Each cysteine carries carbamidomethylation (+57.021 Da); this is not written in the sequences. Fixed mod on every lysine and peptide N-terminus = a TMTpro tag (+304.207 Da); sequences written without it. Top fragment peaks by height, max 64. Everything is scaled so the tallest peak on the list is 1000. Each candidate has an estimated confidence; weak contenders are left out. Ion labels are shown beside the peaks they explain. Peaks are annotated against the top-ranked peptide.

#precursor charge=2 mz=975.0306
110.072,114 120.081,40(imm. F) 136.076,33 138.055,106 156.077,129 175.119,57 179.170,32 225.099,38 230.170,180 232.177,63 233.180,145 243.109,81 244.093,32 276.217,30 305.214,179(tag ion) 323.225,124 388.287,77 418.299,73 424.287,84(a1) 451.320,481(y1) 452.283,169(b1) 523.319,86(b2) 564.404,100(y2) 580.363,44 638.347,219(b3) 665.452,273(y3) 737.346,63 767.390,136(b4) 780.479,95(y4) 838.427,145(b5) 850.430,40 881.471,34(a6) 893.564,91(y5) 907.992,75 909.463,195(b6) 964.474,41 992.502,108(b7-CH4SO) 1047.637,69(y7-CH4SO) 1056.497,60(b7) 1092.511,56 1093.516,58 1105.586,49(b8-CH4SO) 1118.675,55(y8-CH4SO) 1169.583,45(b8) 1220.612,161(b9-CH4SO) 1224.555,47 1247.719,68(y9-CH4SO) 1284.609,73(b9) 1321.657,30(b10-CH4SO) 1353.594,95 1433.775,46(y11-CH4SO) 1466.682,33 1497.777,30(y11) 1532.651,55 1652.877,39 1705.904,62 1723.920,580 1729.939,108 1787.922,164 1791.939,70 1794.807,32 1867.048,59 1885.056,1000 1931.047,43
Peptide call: FADEAAM[Oxidation]LDTLK (very strong, 99%)
Formula: C74[13C]14H143N15[15N]4O27S | Calculated monoisotopic mass: 1948.0473 Da | Matched intensity: 43% | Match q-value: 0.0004 | From protein: PrdX deacylase domain-containing protein 1 (LOC103053147, A0A9F2R1N4) | Position in protein: 95-106 | Species: Python bivittatus | Residues whose order the peaks leave open: none

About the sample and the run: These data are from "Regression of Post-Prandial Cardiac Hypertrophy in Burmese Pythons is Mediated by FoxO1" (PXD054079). This one is from Python bivittatus. Recorded for this sample: material: heart ventricle tissue; mixed: pooled feeding timepoints (TMT multiplex). Proteins were subjected to digestion with trypsin. The data come from Q Exactive HF-X. Multiply charged fragments may be listed at their singly charged m/z, since the data were charge-deconvoluted.